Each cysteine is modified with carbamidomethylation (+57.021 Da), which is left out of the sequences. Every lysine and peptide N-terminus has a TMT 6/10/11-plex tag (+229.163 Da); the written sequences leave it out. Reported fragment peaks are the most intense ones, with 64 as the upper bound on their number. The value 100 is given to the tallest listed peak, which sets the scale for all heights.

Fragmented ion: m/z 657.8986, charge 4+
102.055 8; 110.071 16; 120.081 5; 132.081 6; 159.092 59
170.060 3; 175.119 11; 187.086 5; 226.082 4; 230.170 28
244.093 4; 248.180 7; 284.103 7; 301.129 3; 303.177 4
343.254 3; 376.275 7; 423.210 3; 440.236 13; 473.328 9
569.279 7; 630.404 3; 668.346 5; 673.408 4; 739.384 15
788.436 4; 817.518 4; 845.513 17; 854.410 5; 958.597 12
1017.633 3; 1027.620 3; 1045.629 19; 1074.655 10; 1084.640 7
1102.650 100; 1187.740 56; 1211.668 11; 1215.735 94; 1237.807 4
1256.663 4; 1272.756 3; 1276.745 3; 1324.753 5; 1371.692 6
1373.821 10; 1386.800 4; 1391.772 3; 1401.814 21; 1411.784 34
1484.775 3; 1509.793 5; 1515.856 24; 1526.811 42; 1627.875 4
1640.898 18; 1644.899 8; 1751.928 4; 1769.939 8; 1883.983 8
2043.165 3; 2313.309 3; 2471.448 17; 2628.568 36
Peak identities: immonium F = 120.081, immonium W = 159.092, tag ion = 230.170, b(1) = 343.254, y(1) = 376.275, y(2) = 473.328, y(6) = 1237.807, b(6) = 1276.745, b(7) = 1391.772, b(10) = 2043.165, parent = 2628.568
Possible sequences:
- LWFKQDDKFFLPK	90%
PTMs: only the fixed ones
Cleavages seen: 6 of 12
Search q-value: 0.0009
From protein: Insulin-degrading enzyme (IDE, P14735)
Species: Homo sapiens
Observed mass: 2627.565 Da
Order not fixed by the main ion series: W2-D6, K8-F10

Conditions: The biological source of the sample is Homo sapiens. Sample details: material: esophageal biopsy; multiplexed: Barrett's esophagus, paired adjacent normal and non-Barrett's control biopsies. For digestion, trypsin was used. Measurements were performed with Q Exactive HF-X as the instrument. The peak lists were processed by MaxQuant, which moves fragments of known charge to their 1+ m/z.